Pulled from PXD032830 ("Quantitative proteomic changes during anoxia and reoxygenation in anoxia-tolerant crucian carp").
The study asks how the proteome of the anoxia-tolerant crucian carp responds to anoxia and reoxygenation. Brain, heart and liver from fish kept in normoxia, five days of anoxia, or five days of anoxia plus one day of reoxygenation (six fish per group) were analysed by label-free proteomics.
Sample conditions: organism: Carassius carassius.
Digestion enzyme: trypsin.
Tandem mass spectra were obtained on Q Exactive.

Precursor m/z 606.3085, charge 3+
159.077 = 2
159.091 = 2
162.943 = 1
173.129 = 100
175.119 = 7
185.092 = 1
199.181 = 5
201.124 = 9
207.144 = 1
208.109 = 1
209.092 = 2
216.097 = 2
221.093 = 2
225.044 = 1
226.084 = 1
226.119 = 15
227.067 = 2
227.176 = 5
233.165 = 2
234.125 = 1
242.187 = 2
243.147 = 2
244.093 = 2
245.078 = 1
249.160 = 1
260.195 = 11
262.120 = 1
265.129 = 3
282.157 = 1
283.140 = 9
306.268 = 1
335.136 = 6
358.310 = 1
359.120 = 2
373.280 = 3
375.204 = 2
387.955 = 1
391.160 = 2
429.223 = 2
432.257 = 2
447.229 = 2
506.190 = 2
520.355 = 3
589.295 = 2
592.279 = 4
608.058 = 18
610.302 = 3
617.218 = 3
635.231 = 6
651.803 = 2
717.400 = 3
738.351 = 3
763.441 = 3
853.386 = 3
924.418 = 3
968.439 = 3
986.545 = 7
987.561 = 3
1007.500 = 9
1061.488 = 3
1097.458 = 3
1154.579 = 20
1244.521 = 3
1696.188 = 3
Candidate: SIYGNKFEDENFILK (99%)
PTMs: none
Monoisotopic mass: 1815.9043 Da
Precursor mass error: -0.4 ppm
Intensity explained: 60%
Bond coverage: 7 of 14
Order not shown by the fragments: S1-I2, Y3-K6, E8-D9, E10-N11, L14-K15
Interpreted peaks:
- 260.20: y2
- 373.28: y3
- 520.36: y4
- 763.44: y6
- 1007.50: y8
- 1154.58: y9
- 201.12: b2
- 242.19: y2-H2O
- 173.13: a2
- 199.18: internal-IL-CO
- 216.10: internal-EN-CO
- 221.09: internal-YG
- 226.08: internal-EN-H2O
- 227.07: internal-ED-H2O
- 227.18: internal-IL
- 234.13: internal-NF-CO
- 243.15: internal-NK
- 244.09: internal-EN
- 245.08: internal-ED
- 262.12: internal-NF
- 335.14: internal-YGN
- 359.12: internal-DEN
- 375.20: internal-NFI
- 391.16: internal-ENF
- 506.19: internal-DENF